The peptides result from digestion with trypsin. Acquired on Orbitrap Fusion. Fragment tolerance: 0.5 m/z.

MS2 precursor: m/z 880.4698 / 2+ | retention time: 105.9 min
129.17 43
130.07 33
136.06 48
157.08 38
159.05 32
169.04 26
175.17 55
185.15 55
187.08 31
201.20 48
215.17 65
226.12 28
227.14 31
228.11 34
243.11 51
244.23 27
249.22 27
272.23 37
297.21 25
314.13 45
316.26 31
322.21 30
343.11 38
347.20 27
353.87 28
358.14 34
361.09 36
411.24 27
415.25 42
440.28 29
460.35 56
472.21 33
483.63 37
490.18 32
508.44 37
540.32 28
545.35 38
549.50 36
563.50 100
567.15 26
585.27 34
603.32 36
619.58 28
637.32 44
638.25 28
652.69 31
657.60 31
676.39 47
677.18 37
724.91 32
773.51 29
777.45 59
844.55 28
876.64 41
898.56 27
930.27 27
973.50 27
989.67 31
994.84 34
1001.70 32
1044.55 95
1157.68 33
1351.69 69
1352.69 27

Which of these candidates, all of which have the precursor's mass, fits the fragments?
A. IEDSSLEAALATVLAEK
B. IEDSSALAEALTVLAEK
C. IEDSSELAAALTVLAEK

Answer: B, IEDSSALAEALTVLAEK. Looking at matched b and y ions, we get 5 for A, 10 for B and 6 for C.

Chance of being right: 99%
Peak annotations: y10 1044.55, a2 215.17, y4 460.35, b2 243.11, y1-H2O 129.17, b6 603.32, b3 358.14, b6-H2O 585.27, y11 1157.68, y7 773.51, y8 844.55, b2-NH3 226.12, b9-H2O 898.56, y3 347.20, y9 973.50